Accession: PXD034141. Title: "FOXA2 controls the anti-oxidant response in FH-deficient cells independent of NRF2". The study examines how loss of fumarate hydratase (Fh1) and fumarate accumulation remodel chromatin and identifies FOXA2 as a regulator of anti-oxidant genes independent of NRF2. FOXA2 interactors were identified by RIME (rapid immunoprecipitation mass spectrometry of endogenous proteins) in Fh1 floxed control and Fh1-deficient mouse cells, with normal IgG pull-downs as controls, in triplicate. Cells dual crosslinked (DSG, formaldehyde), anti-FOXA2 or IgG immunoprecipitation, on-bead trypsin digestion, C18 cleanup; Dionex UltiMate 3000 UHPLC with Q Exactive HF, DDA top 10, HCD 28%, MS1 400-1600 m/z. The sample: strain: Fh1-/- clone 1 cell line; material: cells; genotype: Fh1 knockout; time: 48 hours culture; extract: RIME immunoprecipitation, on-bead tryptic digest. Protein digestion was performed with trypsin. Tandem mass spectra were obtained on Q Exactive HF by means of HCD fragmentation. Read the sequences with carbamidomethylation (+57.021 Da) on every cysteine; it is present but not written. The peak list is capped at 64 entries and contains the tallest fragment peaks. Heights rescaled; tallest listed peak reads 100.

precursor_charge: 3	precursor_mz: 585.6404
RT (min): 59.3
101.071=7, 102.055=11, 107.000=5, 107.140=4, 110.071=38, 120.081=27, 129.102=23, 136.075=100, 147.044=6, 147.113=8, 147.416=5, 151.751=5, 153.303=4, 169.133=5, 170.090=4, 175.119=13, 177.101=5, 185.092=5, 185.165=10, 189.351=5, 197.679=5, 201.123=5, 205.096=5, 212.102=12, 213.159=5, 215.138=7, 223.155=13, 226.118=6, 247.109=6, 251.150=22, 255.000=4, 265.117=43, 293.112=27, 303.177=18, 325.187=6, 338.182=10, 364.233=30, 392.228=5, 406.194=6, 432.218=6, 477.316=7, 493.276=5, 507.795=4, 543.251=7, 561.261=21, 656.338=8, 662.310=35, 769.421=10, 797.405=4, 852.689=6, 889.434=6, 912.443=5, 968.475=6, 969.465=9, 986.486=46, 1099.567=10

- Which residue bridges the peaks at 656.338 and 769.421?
  Gap: 113.083 | Match: leucine or isoleucine (L/I) | Residue mass: 113.084

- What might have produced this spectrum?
  YEILHLPNLTEEQR
Chance of being right: 0.99

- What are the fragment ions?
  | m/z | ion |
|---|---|
| 101.071 | imm(Q) |
| 102.055 | imm(E) |
| 110.071 | imm(H) |
| 136.075 | imm(Y) |
| 175.119 | y(1) |
| 212.102 | internal PN |
| 215.138 | internal LT |
| 223.155 | internal LH-CO |
| 251.150 | internal LH |
| 265.117 | a(2) |
| 293.112 | b(2) |
| 303.177 | y(2) |
| 325.187 | internal LPN |
| 364.233 | internal ILH |
| 406.194 | b(3) |
| 432.218 | y(3) |
| 477.316 | internal ILHL |
| 493.276 | internal EILH |
| 543.251 | y(4)-H2O |
| 561.261 | y(4) |
| 656.338 | b(5) |
| 662.310 | y(5) |
| 769.421 | b(6) |
| 889.434 | y(7) |
| 968.475 | y(8)-H2O |
| 969.465 | y(8)-NH3 |
| 986.486 | y(8) |
| 1099.567 | y(9) |

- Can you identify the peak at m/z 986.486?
  m/z 986.486 is identified as y(8), representing the last 8 residues (PNLTEEQR), charge 1+.

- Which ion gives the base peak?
  For m/z 136.075, the assignment is imm(Y): the immonium ion of tyrosine.

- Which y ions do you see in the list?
  y1, y2, y3, y4, y5, y7, y8 and y9.